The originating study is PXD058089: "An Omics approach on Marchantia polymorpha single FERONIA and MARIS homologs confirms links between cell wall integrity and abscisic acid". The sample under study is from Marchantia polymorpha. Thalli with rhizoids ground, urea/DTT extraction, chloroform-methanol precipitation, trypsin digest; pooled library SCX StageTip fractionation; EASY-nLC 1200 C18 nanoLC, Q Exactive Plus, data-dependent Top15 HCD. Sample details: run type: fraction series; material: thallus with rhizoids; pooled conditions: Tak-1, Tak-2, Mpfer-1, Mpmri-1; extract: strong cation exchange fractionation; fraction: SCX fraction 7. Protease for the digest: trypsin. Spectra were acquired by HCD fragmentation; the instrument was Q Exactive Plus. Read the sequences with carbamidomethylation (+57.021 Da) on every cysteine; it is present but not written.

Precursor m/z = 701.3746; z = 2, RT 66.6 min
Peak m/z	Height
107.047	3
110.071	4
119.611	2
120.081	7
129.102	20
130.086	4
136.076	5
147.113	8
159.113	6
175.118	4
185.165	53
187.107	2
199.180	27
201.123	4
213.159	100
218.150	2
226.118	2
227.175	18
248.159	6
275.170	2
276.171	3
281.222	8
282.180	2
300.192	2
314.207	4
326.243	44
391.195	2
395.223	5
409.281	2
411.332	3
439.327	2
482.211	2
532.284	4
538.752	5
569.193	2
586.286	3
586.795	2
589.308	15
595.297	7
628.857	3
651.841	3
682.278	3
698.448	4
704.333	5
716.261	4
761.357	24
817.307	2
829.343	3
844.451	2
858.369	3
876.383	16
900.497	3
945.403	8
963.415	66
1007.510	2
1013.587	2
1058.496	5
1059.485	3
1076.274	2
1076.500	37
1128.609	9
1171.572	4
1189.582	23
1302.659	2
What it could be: {"VLLLSDGN[Deamidated]GHFTK": "confident"}
Modified residues: deamidation on N8
Chemical formula: C63H100N16O20
Error: +3.3 ppm
Backbone bonds with an ion: 12 of 12
Fragment ions: {"immonium H": 110.071, "immonium F": 120.081, "y1-H2O": 129.102, "y1-NH3": 130.086, "y1": 147.113, "a2": 185.165, "int(LL-CO)": 199.180, "int(LS)": 201.123, "b2": 213.159, "int(LL)": 227.175, "y2": 248.159, "int(LLS)": 314.207, "b3": 326.243, "a4": 411.332, "b4": 439.327, "y9++": 482.211, "y4": 532.284, "y10++": 538.752, "y11-H2O++": 586.286, "y5": 589.308, "y11++": 595.297, "y12++": 651.841, "y6": 704.333, "y7": 761.357, "y8-H2O": 858.369, "y8": 876.383, "y9-H2O": 945.403, "y9": 963.415, "b10": 1007.510, "y10-H2O": 1058.496, "y10": 1076.500, "y11-H2O": 1171.572, "y11": 1189.582, "y12": 1302.659}